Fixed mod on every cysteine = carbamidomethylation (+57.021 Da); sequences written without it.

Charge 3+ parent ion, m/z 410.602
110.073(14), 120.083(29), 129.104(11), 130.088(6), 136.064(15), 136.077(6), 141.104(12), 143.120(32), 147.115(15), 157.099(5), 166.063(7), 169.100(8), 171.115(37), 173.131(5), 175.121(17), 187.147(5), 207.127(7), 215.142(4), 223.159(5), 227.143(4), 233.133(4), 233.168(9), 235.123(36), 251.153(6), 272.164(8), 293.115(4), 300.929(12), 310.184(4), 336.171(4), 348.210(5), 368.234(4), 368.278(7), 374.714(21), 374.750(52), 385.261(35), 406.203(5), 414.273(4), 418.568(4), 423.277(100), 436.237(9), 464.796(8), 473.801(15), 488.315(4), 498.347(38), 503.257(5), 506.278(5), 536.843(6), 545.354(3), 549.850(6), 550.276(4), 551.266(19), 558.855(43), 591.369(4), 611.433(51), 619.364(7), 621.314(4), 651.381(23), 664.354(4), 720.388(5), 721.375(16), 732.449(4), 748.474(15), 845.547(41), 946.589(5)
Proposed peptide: LGITPHIIPIR
Confidence: firm
Formula: C58H100N16O13
Monoisotopic mass: 1228.7656 Da
Protein match: Peptidase T (pepT, A0A1D2LGF3)
Position in protein: 343-353
Species: Brochothrix thermosphacta
Residues the ladder does not order: P9-I10
Peak assignments:
mz,ion
110.073,imm(H)
143.120,a2
171.115,b2
175.121,y1
187.147,int(IT-CO)
207.127,int(PH-CO)
215.142,int(IT)
223.159,int(HI-CO)
235.123,int(PH)
251.153,int(HI)
272.164,int(GIT)
310.184,b6²⁺
336.171,int(TPH)
348.210,int(PHI)
368.234,y3-NH3
374.750,y6²⁺
385.261,y3
423.277,y7²⁺
464.796,y8-H2O²⁺
473.801,y8²⁺
498.347,y4
549.850,y10-H2O²⁺
558.855,y10²⁺
591.369,a6
611.433,y5
619.364,b6
732.449,b7
845.547,y7
946.589,y8

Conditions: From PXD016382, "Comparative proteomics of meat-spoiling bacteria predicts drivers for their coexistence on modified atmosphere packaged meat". Conditions of this sample: material: bacterial cells; medium: meat simulation medium; time: exponential growth phase. Digestion: trypsin. How were the spectra acquired? On Q Exactive HF-X, using HCD.